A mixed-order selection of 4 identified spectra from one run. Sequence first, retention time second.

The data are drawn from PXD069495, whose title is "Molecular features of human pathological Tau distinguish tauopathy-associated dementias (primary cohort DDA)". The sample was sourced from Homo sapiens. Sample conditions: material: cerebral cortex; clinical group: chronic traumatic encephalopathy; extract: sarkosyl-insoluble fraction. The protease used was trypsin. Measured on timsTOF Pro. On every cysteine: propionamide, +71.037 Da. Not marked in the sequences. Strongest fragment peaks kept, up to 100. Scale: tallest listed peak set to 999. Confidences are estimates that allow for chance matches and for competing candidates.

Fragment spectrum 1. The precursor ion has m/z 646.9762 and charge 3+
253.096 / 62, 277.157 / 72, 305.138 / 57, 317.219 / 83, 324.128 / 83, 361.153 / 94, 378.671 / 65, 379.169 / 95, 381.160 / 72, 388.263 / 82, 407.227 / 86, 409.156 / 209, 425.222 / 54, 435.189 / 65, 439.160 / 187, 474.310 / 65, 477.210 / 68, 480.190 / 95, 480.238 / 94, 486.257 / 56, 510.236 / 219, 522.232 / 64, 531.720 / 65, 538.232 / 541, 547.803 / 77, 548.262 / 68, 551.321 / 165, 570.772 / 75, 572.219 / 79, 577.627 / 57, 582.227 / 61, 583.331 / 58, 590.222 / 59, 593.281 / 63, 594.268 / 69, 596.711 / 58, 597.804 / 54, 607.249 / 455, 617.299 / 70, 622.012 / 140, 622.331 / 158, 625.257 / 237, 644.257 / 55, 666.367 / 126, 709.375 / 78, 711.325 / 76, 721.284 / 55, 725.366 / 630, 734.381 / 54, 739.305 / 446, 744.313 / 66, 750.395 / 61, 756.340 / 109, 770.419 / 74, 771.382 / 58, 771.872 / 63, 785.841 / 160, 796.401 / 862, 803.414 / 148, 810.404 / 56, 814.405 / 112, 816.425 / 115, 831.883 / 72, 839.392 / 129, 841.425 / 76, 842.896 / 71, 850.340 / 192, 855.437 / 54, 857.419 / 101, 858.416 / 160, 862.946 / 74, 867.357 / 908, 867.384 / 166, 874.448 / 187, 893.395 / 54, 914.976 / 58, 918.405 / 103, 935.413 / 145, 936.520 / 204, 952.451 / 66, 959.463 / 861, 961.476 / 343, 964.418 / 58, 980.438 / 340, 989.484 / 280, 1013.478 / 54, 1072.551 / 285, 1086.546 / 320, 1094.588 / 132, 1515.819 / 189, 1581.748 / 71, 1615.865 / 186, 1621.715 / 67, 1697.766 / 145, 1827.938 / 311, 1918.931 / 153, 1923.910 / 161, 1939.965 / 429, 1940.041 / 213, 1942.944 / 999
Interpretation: DHADVSNQLYACYAIGK
Reliability: confident
Alternative assignments: none
Peak labels: y3 = 317.219, y5 = 551.321, y6 = 725.366, y7 = 796.401, y8 = 959.463, y8++ = 480.238, y9 = 1072.551, b2 = 253.096, b3 = 324.128, b4 = 439.160, b5 = 538.232, b6 = 625.257, b7 = 739.305, b8 = 867.357, b9 = 980.438, b6-H2O = 607.249, b7-H2O = 721.284, b7-H2O++ = 361.153, b8-NH3 = 850.340, a9 = 952.451, YAC internal = 409.156, ACYA internal = 480.190, YACY internal = 572.219
Elution time: 53.9 minutes

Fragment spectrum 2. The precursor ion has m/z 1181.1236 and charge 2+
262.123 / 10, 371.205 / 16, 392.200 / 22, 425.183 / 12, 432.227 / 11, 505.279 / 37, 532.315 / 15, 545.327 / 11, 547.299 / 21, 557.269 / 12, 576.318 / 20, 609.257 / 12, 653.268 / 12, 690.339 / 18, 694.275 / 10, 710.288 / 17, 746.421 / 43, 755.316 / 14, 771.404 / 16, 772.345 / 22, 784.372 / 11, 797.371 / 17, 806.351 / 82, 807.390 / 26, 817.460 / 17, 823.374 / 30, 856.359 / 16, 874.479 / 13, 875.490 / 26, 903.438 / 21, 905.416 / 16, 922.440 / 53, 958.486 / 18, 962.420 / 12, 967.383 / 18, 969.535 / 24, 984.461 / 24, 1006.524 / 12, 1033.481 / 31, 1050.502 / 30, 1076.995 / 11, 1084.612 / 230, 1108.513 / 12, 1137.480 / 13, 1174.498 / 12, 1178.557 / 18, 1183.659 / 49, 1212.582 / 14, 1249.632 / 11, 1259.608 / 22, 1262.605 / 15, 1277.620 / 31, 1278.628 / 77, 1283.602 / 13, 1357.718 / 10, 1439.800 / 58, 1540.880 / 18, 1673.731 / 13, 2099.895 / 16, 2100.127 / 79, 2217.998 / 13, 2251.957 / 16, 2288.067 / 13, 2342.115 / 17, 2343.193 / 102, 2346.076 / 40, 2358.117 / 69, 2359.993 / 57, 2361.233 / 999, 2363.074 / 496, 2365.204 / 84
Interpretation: NFYGGNGIVGAQVPLGAGIALACK
Reliability: confident
Alternative assignments: none
Peak labels: y3 = 392.200, y4 = 505.279, y5 = 576.318, y7 = 746.421, y8 = 817.460, y9 = 874.479, y11 = 1084.612, y15 = 1439.800, y22 = 2100.127, b3 = 425.183, b6 = 653.268, b7 = 710.288, b8 = 823.374, b9 = 922.440, b11 = 1050.502, b12 = 1178.557, b13 = 1277.620, b8-NH3 = 806.351, b9-NH3 = 905.416, b11-NH3 = 1033.481, b13-H2O = 1259.608, a13 = 1249.632, p = 2361.233
Elution time: 86.9 minutes

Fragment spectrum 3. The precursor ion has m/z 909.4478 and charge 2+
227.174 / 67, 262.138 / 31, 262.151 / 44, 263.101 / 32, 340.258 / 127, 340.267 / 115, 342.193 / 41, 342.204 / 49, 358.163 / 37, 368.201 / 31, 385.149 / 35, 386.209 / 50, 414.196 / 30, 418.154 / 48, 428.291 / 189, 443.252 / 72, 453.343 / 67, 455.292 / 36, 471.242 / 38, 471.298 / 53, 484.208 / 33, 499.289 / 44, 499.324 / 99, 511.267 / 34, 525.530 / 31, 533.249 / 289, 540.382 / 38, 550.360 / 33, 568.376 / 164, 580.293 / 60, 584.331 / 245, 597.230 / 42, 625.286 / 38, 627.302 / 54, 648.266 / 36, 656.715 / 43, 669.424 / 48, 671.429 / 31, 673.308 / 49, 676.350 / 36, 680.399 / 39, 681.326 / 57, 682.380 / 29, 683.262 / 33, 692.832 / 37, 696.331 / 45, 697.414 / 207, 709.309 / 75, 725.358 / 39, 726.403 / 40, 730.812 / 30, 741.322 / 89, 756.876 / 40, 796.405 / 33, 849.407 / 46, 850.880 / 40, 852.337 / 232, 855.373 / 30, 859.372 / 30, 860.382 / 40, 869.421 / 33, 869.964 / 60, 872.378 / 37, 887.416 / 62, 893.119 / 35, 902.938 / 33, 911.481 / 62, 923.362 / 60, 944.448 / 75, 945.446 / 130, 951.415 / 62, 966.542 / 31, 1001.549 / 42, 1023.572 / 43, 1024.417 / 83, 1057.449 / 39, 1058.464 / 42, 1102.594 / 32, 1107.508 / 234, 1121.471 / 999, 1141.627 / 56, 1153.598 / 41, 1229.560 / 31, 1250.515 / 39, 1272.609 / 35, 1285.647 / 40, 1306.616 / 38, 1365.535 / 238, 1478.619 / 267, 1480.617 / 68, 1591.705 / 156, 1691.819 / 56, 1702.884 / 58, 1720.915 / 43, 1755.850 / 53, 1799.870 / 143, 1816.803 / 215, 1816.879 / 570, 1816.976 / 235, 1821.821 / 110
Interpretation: ILLLDEPTAGM[Oxidation]DPCSR
Reliability: confident
Alternative assignments: none
Peak labels: y2 = 262.151, y4 = 533.249, y5 = 648.266, y7 = 852.337, y8 = 923.362, y9 = 1024.417, y10 = 1121.471, y11 = 1250.515, y12 = 1365.535, y12++ = 683.262, y13 = 1478.619, y14 = 1591.705, b2 = 227.174, b3 = 340.258, b4 = 453.343, b5 = 568.376, b6 = 697.414, b9 = 966.542, b10 = 1023.572, b12 = 1285.647, y8-CH4SO = 859.372, y13-H2O++ = 730.812, b5-H2O = 550.360, LLD internal = 342.204, LDE internal = 358.163, LLDE internal = 471.242
Elution time: 62.3 minutes

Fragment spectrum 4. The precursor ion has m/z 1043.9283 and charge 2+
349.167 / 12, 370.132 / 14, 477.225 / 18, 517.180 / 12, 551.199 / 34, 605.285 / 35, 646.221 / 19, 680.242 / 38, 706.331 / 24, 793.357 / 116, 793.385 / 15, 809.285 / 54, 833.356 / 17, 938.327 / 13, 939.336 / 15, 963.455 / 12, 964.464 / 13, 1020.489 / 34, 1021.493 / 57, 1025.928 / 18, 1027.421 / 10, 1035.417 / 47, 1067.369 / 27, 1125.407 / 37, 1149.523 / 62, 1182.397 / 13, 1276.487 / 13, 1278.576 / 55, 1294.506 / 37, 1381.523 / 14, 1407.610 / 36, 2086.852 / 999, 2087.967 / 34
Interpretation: YEEEEEEEGGLSTQQCR
Reliability: confident
Alternative assignments: none
Peak labels: y2 = 349.167, y3 = 477.225, y4 = 605.285, y5 = 706.331, y6 = 793.357, y8 = 963.455, y9 = 1020.489, y10 = 1149.523, y11 = 1278.576, y12 = 1407.610, y14++ = 833.356, b4 = 551.199, b5 = 680.242, b6 = 809.285, b7 = 938.327, b8 = 1067.369, b11 = 1294.506, b12 = 1381.523, b11-H2O = 1276.487, p-NH3++ = 1035.417, p = 2086.852, EEEE internal = 517.180, b7 isotope = 939.336, y8 isotope = 964.464
Elution time: 30.4 minutes